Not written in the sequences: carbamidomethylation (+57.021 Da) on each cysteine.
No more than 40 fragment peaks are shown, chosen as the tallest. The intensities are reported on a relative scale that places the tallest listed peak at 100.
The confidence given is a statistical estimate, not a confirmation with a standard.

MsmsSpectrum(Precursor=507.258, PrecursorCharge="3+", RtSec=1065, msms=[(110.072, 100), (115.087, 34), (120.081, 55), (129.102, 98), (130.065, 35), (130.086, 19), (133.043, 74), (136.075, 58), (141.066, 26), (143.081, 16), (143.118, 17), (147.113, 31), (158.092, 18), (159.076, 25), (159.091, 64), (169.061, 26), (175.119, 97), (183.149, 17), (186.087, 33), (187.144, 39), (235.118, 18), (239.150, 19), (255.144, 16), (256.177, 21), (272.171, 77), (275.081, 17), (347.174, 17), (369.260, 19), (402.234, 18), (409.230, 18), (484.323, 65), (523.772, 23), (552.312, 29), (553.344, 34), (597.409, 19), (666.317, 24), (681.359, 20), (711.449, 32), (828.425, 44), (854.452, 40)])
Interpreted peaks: 175.119: y1+; 272.171: y2+; 409.230: y3+; 666.317: y5+; 256.177: b2+; 369.260: b3+; 553.344: b5+; 854.452: b7+; 158.092: y1-NH3+; 255.144: y2-NH3+; 239.150: b2-NH3+; 120.081: b2-NH3++; 235.118: internal PH; 110.072: Imm-H; 133.043: Imm-C(cam); 159.091: Imm-W
Suggested sequence: VRLPSWDCPHPR
Posterior probability: 99%
Modified residues: only the fixed ones
Elemental formula: C67H102N22O17S
Share of listed intensity explained: 48%
Bonds covered: 7 of 11
Source protein: CCN family member 5 (CCN5, O76076)
Position in protein: 138-149
Taxon: Homo sapiens
Precursor neutral mass: 1518.752 Da
Cleavage: one end was not made by the enzyme
Order not shown by the fragments: V1-R2, P4-S5, W6-D7, C8-P9

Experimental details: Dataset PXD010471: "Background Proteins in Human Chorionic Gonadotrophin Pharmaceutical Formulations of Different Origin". The sample was sourced from Homo sapiens. The peptides come from proteins digested with trypsin. Spectra were recorded on Q Exactive using HCD fragmentation.